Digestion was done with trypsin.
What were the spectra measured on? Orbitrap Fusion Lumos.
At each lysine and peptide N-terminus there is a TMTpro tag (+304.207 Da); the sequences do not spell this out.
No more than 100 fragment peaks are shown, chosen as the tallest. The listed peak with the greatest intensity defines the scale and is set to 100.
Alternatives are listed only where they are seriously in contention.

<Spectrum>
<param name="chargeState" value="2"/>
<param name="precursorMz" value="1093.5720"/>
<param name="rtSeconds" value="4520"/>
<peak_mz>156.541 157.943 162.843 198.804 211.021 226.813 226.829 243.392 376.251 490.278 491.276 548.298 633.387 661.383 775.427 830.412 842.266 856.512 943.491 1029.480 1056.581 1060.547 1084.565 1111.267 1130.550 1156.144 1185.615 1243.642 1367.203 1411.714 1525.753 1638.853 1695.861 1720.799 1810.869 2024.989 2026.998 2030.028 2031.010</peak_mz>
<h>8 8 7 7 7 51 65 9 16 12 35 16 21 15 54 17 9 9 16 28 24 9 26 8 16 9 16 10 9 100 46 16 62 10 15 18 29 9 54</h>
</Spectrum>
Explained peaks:
376.251 → b1
491.276 → b2
548.298 → b3
633.387 → a4
661.383 → b4
775.427 → b5
830.412 → y9
943.491 → y10
1056.581 → y11
1084.565 → prec-H2O++
1130.550 → b8
1185.615 → y12
1243.642 → b9
1411.714 → y14
1525.753 → y15
1638.853 → y16
1695.861 → y17
1810.869 → y18
Potential peptides:
* ADGINPEELLGNSSAAAPR, probability 99%
Theoretical neutral mass: 2185.1300 Da
Intensity explained: 58%
Bonds covered: 9 of 18
Order taken from the database: P6-E7, G11-R19